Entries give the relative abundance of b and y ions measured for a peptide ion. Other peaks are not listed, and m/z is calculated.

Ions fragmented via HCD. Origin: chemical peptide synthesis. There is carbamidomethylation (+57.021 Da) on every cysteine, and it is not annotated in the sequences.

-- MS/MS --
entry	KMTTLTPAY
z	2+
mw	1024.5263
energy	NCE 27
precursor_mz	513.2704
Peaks
182.081 [10000] <y1>
253.118 [1278] <y2>
260.143 [200] <b2>
338.689 [305] <b6++>
350.171 [7437] <y3>
361.190 [429] <b3>
387.215 [503] <b7++>
422.733 [685] <b8++>
451.219 [1715] <y4>
575.322 [1716] <b5>
676.370 [6094] <b6>
773.423 [842] <b7>
844.460 [7114] <b8>

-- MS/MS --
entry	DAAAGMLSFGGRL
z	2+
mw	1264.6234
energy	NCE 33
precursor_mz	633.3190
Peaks
132.102 [527] <y1>
187.071 [8950] <b2>
258.108 [10000] <b3>
288.203 [294] <y2>
329.146 [1362] <b4>
345.224 [492] <y3>
375.219 [69] <y7++>
386.167 [2197] <b5>
402.246 [2734] <y4>
440.739 [65] <y8++>
469.250 [76] <y9++>
517.208 [1136] <b6>
540.287 [67] <y11++>
549.314 [3010] <y5>
630.292 [230] <b7>
636.346 [9019] <y6>
717.324 [93] <b8>
749.430 [6143] <y7>
880.471 [2034] <y8>
937.492 [7178] <y9>
1008.530 [3574] <y10>
1079.567 [812] <y11>

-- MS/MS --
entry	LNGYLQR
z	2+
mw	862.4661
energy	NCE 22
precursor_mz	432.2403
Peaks
175.119 [2096] <y1>
228.134 [3787] <b2>
285.156 [354] <b3>
303.178 [1471] <y2>
375.698 [847] <y6++>
416.262 [4417] <y3>
448.219 [277] <b4>
579.325 [911] <y4>
636.346 [10000] <y5>
750.389 [4646] <y6>

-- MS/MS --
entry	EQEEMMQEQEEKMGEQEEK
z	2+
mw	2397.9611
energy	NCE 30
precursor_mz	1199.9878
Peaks
147.113 [909] <y1>
258.108 [5332] <b2>
276.155 [3149] <y2>
387.151 [3984] <b3>
405.198 [2771] <y3>
516.194 [4668] <b4>
533.257 [3586] <y4>
647.234 [4065] <b5>
662.299 [938] <y5>
719.321 [9404] <y6>
778.275 [3013] <b6>
811.354 [1272] <y13++>
850.361 [10000] <y7>
876.874 [3828] <y14++>
906.333 [1118] <b7>
942.395 [4778] <y15++>
978.456 [6475] <y8>
997.892 [964] <b16++>
1006.916 [2854] <y16++>
1062.414 [1223] <b17++>
1071.437 [4370] <y17++>
1107.499 [4819] <y9>
1126.935 [743] <b18++>
1236.541 [4365] <y10>
1364.600 [3760] <y11>
1493.642 [6821] <y12>
1621.701 [2417] <y13>
1752.741 [2837] <y14>